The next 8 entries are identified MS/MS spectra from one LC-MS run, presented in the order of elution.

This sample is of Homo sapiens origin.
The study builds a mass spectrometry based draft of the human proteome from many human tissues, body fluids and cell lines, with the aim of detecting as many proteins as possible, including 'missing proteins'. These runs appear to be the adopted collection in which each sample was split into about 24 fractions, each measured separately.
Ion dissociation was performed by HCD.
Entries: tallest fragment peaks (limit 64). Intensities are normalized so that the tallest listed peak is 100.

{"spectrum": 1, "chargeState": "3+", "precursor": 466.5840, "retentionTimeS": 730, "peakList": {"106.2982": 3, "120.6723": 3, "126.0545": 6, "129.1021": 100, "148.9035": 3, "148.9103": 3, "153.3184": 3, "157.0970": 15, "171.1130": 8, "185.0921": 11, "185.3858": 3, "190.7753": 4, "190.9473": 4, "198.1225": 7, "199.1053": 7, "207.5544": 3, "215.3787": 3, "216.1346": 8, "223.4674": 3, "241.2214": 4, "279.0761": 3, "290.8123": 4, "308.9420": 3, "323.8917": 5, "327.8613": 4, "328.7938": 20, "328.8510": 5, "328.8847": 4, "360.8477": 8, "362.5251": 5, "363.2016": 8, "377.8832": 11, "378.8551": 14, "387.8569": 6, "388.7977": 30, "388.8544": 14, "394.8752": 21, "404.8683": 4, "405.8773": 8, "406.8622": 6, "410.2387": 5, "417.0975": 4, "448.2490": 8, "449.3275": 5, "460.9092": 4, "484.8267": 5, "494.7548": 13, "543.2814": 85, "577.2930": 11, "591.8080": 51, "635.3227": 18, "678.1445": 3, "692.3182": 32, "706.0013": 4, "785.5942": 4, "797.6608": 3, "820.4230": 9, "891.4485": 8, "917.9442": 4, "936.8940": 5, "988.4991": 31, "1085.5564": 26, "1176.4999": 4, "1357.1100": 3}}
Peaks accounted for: 448.25 y4, 577.29 y5 +E, 692.32 y6 +D, 891.45 y8 +AK, 988.50 y9 +P, 494.75 y9++, 1085.56 y10 +P, 543.28 y10++, 362.53 y10+++, 591.81 y11++ +P, 394.88 y11+++, 635.32 y12++ +S, 216.13 b2 +KS, 157.10 b3++ +P, 410.24 b4 +P, 198.12 b2-H2O, 199.11 b2-NH3, 460.91 p-NH3+++, 185.09 int(SP), 363.20 int(PPPA)
Interpretation: KSPPPAKDEARTT 99%
Share of listed intensity explained: 51%
Protein: NAD-dependent protein deacetylase sirtuin-2 (SIRT2, Q8IXJ6)
Position in protein: 371-383

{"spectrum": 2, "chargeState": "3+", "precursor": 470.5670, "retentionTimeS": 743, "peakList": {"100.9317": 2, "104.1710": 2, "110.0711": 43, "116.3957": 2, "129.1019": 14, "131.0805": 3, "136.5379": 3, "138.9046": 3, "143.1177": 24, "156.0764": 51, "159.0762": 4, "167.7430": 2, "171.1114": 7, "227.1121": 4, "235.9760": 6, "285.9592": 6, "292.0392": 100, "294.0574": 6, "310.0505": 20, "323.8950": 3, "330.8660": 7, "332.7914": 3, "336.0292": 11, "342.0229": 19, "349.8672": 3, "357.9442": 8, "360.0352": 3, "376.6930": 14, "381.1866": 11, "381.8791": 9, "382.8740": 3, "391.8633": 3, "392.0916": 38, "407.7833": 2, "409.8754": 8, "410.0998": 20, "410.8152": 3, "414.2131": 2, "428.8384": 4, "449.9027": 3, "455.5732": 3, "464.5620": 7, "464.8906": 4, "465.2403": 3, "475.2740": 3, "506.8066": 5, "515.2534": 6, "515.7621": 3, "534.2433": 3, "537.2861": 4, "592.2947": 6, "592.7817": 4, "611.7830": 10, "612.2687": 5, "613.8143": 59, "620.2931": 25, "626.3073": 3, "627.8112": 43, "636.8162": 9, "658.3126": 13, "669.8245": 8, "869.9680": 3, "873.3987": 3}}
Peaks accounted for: 156.08 y1 +H, 227.11 y2 +A, 381.19 y4 +PG, 537.29 y5 +R, 376.69 y7++ +SQ, 620.29 y11++, 669.82 y12++ +V, 171.11 b2 +AV, 658.31 b6, 873.40 b8 +SQ, 515.25 b9++ +R, 592.29 b11++ +PG, 627.81 b12++ +A, 611.78 y11-NH3++, 143.12 a2, 464.56 p-H2O+++, 464.89 p-NH3+++, 110.07 imm H
Interpretation: AVSREDSQRPGAH 99%
Share of listed intensity explained: 40%

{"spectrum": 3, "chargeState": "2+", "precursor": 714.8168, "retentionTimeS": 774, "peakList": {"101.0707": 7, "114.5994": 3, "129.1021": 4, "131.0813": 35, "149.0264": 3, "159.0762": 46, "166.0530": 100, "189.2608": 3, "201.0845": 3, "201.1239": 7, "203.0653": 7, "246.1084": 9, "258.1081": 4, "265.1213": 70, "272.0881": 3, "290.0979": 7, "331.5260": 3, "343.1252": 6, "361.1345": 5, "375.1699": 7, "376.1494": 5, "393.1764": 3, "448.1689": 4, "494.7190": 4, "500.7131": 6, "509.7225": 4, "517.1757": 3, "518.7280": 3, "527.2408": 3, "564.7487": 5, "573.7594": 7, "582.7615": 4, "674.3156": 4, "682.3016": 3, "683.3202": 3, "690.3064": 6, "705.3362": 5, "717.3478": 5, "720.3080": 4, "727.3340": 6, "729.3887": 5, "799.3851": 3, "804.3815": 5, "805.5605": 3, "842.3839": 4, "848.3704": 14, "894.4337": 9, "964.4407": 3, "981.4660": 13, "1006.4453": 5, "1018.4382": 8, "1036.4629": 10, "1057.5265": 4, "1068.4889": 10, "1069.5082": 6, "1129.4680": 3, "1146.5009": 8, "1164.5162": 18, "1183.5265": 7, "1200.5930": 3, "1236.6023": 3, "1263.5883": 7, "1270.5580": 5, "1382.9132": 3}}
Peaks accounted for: 166.05 y1 +M(+15.99), 265.12 y2 +V, 393.18 y3 +Q, 894.43 y8, 981.47 y9 +S, 1068.49 y10 +S, 1183.53 y11 +D, 1270.56 y12 +S, 159.08 b2 +SA, 246.11 b3 +S, 361.13 b4 +D, 448.17 b5 +S, 720.31 b8 +SGK, 848.37 b9 +Q, 1036.46 b11 +ST, 518.73 b11++, 1164.52 b12 +Q, 582.76 b12++, 1263.59 b13 +V, 201.12 y2-CH4SO, 375.17 y3-H2O, 376.15 y3-NH3, 964.44 y9-NH3, 343.13 b4-H2O, 1018.44 b11-H2O, 509.72 b11-H2O++, 1146.50 b12-H2O, 573.76 b12-H2O++, 131.08 a2, 203.07 int(SD), 272.09 int(SDS-H2O), 290.10 int(SDS), 101.07 imm Q
Interpretation: SASDSSGKQSTQVM(+15.99) 99%
Share of listed intensity explained: 79%
Protein: Protein TFG (TFG, Q92734)
Position in protein: 148-161

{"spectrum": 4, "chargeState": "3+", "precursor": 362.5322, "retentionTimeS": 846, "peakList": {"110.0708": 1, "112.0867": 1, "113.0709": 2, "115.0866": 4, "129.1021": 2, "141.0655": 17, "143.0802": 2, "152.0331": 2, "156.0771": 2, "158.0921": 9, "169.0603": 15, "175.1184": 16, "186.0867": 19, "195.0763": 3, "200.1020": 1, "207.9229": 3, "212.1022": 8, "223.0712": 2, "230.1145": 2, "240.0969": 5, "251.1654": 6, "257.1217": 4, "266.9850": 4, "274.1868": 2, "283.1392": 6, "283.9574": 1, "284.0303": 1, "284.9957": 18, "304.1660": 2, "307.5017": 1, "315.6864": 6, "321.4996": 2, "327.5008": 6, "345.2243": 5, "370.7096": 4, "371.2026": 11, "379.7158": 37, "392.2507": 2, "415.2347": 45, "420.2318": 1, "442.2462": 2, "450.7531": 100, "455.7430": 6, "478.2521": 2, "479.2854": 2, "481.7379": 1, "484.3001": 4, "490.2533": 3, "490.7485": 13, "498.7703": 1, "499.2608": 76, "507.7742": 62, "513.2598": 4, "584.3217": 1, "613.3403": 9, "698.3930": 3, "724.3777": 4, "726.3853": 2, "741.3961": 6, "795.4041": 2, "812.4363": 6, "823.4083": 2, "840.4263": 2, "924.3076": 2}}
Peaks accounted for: 175.12 y1 +R, 274.19 y2 +V, 345.22 y3 +A, 251.17 y4++ +R, 315.69 y5++ +E, 379.72 y6++ +Q, 415.23 y7++ +A, 450.75 y8++ +A, 507.77 y9++ +N, 186.09 b2 +AN, 257.12 b3 +A, 484.30 y4-NH3, 613.34 y5-NH3, 741.40 y6-NH3, 370.71 y6-H2O++, 371.20 y6-NH3++, 812.44 y7-NH3, 498.77 y9-H2O++, 499.26 y9-NH3++, 169.06 b2-NH3, 240.10 b3-NH3, 158.09 a2, 115.09 int(AA-CO), 143.08 int(AA), 200.10 int(AQ), 112.09 imm R-NH3
Interpretation: ANAAQERAVR 99%
Share of listed intensity explained: 76%
Protein: Caveolae-associated protein 3 (CAVIN3, Q969G5)
Position in protein: 92-101

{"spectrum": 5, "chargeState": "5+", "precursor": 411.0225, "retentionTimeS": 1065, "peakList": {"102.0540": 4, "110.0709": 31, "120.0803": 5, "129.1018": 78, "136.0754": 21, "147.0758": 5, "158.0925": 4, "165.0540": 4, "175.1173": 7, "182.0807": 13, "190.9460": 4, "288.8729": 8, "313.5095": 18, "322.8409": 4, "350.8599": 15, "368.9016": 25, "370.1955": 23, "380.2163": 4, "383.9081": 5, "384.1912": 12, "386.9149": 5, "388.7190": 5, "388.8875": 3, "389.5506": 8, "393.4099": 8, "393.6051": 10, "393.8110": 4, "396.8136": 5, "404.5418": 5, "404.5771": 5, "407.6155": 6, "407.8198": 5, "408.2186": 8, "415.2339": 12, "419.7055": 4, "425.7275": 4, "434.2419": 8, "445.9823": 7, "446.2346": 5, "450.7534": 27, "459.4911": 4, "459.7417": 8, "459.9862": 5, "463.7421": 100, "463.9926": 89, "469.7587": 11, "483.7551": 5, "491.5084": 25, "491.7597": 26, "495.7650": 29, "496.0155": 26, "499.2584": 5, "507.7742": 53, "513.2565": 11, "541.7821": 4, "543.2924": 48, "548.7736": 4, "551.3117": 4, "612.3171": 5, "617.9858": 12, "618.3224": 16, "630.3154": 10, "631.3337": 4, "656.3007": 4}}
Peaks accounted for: 175.12 y1 +R, 450.75 y8++, 507.77 y9++ +N, 543.29 y10++ +A, 499.26 y14+++, 617.99 y17+++ +AER, 396.81 y18^5 +K, 415.23 b8++, 483.76 b9++ +H, 322.84 b9+++, 408.22 b12+++ +ANA, 158.09 y1-NH3, 407.62 p-NH3^5, 102.05 imm E, 110.07 imm H, 407.82 p-NH3^5 isotope, 618.32 y17+++ isotope
Interpretation: AKAERVSSHANAAQERAVR 90%
Share of listed intensity explained: 27%
Protein: Caveolae-associated protein 3 (CAVIN3, Q969G5)
Position in protein: 83-101

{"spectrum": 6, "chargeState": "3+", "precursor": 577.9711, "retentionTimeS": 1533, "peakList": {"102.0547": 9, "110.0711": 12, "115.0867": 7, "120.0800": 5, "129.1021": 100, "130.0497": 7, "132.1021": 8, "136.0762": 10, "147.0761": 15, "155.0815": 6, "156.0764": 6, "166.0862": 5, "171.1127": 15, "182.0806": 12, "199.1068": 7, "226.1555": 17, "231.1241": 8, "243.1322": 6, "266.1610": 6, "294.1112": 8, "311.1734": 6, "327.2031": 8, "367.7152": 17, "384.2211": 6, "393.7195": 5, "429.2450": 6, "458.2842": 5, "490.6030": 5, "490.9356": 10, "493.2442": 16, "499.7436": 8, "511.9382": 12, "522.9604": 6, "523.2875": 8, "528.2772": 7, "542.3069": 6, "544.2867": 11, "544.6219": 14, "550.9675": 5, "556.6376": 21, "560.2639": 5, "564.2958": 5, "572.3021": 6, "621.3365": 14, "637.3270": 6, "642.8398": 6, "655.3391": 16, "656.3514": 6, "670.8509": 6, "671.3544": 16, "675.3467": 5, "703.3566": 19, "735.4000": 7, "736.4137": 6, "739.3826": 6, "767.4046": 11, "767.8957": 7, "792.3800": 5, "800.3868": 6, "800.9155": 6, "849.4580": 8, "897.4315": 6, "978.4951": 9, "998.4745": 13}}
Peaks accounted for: 147.08 y1 +Q, 294.11 y2 +M(+15.99), 493.24 y4 +AK, 621.34 y5 +K, 311.17 y5++, 367.72 y6++ +I, 849.46 y7 +D, 978.50 y8 +E, 703.36 y13++, 767.40 y14++ +K, 511.94 y14+++, 544.29 y15+++ +P, 199.11 b2 +TP, 327.20 b3 +K, 384.22 b4 +G, 655.34 b7 +PSS, 998.47 b10 +VED, 499.74 b10++, 130.05 y1-NH3, 429.25 y4-CH4SO, 671.35 y13-CH4SO++, 735.40 y14-CH4SO++, 637.33 b7-H2O, 171.11 a2, 556.64 p-CH4SO+++, 572.30 p-NH3+++, 102.05 imm E, 544.62 y15+++ isotope
Interpretation: TPKGPSSVEDIKAKM(+15.99)Q 99%
Share of listed intensity explained: 48%
Protein: Nucleophosmin (NPM1, P06748)
Position in protein: 237-252

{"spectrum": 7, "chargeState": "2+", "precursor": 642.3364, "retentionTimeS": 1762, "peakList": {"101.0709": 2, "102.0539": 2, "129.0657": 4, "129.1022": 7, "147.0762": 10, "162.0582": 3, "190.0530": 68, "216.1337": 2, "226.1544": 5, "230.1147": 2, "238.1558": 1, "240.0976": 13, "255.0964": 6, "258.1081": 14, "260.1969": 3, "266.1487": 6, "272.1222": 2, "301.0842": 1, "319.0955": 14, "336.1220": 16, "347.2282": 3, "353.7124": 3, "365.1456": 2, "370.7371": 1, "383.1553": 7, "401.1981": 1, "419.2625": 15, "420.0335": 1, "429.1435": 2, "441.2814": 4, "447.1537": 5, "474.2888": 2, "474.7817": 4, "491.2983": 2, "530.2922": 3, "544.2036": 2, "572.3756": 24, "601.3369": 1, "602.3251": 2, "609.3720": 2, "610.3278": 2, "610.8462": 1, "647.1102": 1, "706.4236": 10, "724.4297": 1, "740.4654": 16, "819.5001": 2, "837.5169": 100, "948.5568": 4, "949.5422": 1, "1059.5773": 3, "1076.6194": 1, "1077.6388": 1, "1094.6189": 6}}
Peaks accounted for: 260.20 y2 +KL, 347.23 y3 +S, 572.38 y5 +PK, 740.47 y7 +PA, 370.74 y7++, 837.52 y8 +P, 419.26 y8++, 1094.62 y10 +EQ, 190.05 b1 +(+42.01)-M(+15.99), 319.10 b2 +E, 447.15 b3 +Q, 544.20 b4 +P, 819.50 y8-H2O, 948.56 y9-NH3, 474.29 y9-H2O++, 474.78 y9-NH3++, 255.10 b2-CH4SO, 301.08 b2-H2O, 383.16 b3-CH4SO, 429.14 b3-H2O, 162.06 a1, 216.13 int(KS), 226.15 int(PK), 230.11 int(EQ-CO), 240.10 int(EQ-H2O), 258.11 int(EQ), 266.15 int(PPA), 441.28 int(PKSK), 491.30 int(PPAPK), 609.37 int(PAPKSK), 101.07 imm Q, 102.05 imm E
Interpretation: (+42.01)-M(+15.99)EQPPAPKSKL 99%
Share of listed intensity explained: 82%
Protein: Serine/threonine-protein kinase 3 (STK3, Q13188)
Position in protein: 1-11

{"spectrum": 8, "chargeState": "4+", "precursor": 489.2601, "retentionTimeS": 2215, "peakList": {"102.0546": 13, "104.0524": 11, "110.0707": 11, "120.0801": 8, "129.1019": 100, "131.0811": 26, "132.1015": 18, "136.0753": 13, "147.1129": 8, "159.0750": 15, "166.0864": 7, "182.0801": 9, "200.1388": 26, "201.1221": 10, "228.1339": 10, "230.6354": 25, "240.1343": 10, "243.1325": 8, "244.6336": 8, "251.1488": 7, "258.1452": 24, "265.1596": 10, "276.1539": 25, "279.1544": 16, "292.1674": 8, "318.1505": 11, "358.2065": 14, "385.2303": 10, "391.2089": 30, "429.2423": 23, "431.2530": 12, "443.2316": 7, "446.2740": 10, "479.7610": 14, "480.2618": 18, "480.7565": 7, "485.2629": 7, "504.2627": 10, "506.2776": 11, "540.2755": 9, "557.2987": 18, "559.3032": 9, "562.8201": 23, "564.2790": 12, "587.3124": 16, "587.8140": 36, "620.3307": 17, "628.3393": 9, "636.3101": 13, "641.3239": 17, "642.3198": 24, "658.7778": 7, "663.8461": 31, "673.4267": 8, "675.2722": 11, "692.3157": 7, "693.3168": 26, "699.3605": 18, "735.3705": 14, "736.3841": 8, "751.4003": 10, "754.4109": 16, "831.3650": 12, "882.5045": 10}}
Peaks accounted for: 147.11 y1 +K, 276.15 y2 +E, 504.26 y4 +LD, 641.32 y5 +H, 754.41 y6 +I, 882.50 y7 +K, 506.28 y8++ +E, 562.82 y9++ +L, 620.33 y10++ +D, 663.85 y11++ +S, 699.36 y12++ +A, 159.08 b2 +SA, 358.21 b4 +KA, 429.24 b5 +A, 557.30 b6 +Q, 279.15 b6++, 628.34 b7 +A, 129.10 y1-H2O, 258.15 y2-H2O, 736.38 y6-H2O, 540.28 b6-NH3, 131.08 a2, 102.05 imm E, 110.07 imm H
Interpretation: SAKAAQASDLEKIHLDEK 99%
Share of listed intensity explained: 48%
Protein: Transaldolase (TALDO1, P37837)
Position in protein: 275-292